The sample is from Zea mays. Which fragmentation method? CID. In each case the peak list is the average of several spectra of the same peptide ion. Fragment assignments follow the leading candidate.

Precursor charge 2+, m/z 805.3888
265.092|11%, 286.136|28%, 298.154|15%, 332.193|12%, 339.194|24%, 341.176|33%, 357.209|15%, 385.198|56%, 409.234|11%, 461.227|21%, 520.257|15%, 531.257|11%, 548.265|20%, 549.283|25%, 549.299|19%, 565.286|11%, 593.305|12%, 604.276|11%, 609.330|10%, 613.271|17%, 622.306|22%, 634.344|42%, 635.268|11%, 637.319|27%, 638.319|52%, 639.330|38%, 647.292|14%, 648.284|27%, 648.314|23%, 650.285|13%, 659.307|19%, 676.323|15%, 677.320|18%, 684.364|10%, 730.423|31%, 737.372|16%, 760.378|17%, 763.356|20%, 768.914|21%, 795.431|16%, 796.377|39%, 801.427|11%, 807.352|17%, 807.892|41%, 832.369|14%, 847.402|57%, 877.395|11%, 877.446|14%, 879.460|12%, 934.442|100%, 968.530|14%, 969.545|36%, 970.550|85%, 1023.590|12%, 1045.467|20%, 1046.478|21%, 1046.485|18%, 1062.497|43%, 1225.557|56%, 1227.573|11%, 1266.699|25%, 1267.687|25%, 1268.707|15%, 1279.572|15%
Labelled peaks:
y3 +QGK 332.193
y4 +E 461.227
y6 +DA 647.292
y7 +I 760.378
y8 +S 847.402
y9 +S 934.442
y10 +Q 1062.497
y11 +Y 1225.557
y11²⁺ 613.271
b3 +IDG 286.136
b4 +V 385.198
b5 +Y 548.265
b6 +Q 676.323
b7 +S 763.356
y10-NH3 1045.467
y11-H2O²⁺ 604.276
b6-NH3 659.307
b8-H2O 832.369
a4 357.209
parent-H2O²⁺ 796.377
y10-NH3 iso1 1046.478
y10-NH3 iso1 1046.485
Interpretation: IDGVYQSSIDAEQGK 99%
Mods: none; Share of listed intensity explained: 41%; Cleavages seen: 9 of 14; Order taken from the database: I1-G3, D10-A11, Q13-K15